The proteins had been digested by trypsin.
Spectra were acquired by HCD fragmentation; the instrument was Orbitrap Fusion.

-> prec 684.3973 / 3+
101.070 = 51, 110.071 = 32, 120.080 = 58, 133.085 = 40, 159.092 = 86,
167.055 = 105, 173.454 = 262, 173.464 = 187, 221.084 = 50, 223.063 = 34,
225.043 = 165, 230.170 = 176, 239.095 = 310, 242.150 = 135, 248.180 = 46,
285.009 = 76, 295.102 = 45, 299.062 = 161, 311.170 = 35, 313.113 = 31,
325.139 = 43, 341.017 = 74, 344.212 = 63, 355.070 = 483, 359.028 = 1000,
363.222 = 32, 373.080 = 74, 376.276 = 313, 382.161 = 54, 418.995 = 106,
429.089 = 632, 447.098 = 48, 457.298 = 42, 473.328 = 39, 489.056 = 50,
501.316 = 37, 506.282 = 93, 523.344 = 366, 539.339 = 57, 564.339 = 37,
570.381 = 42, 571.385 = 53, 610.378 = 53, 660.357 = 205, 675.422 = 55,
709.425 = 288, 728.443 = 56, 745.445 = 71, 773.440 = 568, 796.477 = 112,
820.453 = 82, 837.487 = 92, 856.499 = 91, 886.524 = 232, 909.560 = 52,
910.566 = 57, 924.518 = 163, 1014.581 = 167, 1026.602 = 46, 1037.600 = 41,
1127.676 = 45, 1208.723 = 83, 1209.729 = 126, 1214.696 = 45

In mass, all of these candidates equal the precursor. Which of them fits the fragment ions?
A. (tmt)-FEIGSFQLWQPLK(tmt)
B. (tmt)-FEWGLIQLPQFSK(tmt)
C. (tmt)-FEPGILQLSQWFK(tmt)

Answer: C
b and y ions matched: 3 for A, 4 for B and 13 for C.

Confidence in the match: near certain
Peak annotations: 101.070 is immonium Q, 120.080 is immonium F, 159.092 is immonium W, 230.170 is cleaved tag, 376.276 is y1, 506.282 is b2, 523.344 is y2, 660.357 is b4, 709.425 is y3, 745.445 is a5, 773.440 is b5, 820.453 is y4-17, 837.487 is y4, 886.524 is b6, 924.518 is y5, 1014.581 is b7, 1037.600 is y6, 1127.676 is b8, 1214.696 is b9